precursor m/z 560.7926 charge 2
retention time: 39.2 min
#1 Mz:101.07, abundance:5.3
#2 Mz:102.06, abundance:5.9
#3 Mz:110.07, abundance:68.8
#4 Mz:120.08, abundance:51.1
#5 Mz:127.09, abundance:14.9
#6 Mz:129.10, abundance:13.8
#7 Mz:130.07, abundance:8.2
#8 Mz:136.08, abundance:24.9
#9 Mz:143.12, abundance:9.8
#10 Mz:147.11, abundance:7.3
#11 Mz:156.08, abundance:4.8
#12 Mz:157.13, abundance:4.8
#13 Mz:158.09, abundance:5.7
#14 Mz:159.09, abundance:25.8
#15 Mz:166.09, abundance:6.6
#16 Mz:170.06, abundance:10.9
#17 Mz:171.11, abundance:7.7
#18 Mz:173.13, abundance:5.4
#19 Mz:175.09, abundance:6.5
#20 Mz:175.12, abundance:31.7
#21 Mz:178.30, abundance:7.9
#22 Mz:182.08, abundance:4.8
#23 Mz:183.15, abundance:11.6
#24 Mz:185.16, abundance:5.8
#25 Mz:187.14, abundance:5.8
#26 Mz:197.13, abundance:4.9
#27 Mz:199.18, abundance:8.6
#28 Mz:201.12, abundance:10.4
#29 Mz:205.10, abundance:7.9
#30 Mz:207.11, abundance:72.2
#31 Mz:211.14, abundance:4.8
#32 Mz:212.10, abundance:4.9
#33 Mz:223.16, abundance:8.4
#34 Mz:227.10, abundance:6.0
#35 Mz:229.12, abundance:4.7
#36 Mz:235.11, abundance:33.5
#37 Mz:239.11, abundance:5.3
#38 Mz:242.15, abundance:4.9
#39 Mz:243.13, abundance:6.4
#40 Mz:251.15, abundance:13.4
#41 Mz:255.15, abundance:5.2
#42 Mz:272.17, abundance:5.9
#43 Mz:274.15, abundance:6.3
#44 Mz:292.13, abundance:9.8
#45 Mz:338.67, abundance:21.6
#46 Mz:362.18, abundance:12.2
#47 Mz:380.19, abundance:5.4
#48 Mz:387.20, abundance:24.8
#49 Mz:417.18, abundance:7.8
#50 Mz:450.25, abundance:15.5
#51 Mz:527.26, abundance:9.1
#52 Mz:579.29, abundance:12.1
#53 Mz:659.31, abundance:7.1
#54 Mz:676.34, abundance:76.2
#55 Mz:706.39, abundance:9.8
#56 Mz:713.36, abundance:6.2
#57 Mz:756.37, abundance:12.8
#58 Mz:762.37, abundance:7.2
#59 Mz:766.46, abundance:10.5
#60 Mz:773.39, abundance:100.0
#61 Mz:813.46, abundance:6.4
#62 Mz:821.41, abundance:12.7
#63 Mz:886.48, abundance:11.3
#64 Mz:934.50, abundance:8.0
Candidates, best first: {"SFLPPEFQR": "near certain, 99%"}
Modified residues: none; Molecular formula: C53H77N13O14; Error: -0.6 ppm; Explained intensity: 53%; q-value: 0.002
Fragment matches: 773.39 (y6) | 676.34 (y5) | 207.11 (a2) | 120.08 (imm(F)) | 235.11 (b2) | 175.12 (y1) | 387.20 (y6²⁺) | 338.67 (y5²⁺) | 450.25 (y3) | 756.37 (y6-NH3) | 579.29 (y4) | 183.15 (LP-CO internal) | 886.48 (y7) | 659.31 (y5-NH3) | 227.10 (PE internal) | 102.06 (imm(E)) | 158.09 (y1-NH3) | 101.07 (imm(Q)) | 211.14 (LP internal)

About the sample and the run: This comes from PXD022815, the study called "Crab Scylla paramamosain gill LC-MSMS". organism=Scylla paramamosain. The protease here was trypsin. Peptides were fragmented with HCD and the spectra were recorded on Orbitrap Fusion Lumos.